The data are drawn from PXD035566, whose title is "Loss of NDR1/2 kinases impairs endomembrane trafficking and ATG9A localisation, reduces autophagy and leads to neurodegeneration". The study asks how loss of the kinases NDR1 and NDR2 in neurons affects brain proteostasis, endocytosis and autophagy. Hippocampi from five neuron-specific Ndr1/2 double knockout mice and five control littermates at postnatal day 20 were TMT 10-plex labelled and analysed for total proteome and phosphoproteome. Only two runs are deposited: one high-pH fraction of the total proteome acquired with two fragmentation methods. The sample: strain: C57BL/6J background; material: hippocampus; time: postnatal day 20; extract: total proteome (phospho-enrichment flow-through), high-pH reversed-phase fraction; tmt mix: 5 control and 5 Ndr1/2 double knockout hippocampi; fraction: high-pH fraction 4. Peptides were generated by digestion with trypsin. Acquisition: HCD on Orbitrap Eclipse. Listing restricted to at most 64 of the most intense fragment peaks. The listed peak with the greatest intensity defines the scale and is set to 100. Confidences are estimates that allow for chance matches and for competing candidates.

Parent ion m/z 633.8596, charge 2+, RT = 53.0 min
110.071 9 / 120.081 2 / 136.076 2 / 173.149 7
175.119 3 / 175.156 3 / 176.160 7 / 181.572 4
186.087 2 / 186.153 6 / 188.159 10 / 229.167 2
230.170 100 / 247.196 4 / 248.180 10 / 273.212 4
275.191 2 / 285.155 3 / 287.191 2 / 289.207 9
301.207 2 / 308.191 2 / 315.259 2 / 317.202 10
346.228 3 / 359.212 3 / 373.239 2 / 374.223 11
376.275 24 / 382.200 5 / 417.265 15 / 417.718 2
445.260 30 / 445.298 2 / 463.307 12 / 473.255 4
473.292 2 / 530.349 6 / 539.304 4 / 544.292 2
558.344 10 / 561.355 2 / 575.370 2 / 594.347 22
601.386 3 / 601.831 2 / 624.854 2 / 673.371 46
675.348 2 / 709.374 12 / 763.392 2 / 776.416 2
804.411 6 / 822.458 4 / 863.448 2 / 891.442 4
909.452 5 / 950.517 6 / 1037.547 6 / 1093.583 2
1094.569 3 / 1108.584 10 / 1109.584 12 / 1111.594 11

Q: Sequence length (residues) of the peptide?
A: 8 residues.

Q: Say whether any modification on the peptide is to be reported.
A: Yes, the peptide bears a TMT 6/10/11-plex tag on the N-terminus and a TMT 6/10/11-plex tag on K8.

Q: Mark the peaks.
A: 376.275 -> y1, 463.307 -> y2, 594.347 -> y3, 709.374 -> y4, 822.458 -> y5, 950.517 -> y7, 317.202 -> b1, 374.223 -> b2, 445.260 -> b3, 558.344 -> b4, 673.371 -> b5, 804.411 -> b6, 891.442 -> b7, 445.298 -> y2-H2O, 289.207 -> a1, 346.228 -> a2, 417.265 -> a3, 530.349 -> a4, 776.416 -> a6, 863.448 -> a7, 624.854 -> parent-H2O²⁺, 230.170 -> tag ion

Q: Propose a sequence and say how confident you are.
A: [+229.1629]-SGAIDMSK[+229.1629]
ID confidence: 0.99

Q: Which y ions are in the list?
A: y1, y2, y3, y4, y5 and y7.

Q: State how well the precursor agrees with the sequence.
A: By calculation the m/z is 633.8600, which means an error of -0.7 ppm.

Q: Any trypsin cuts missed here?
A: No.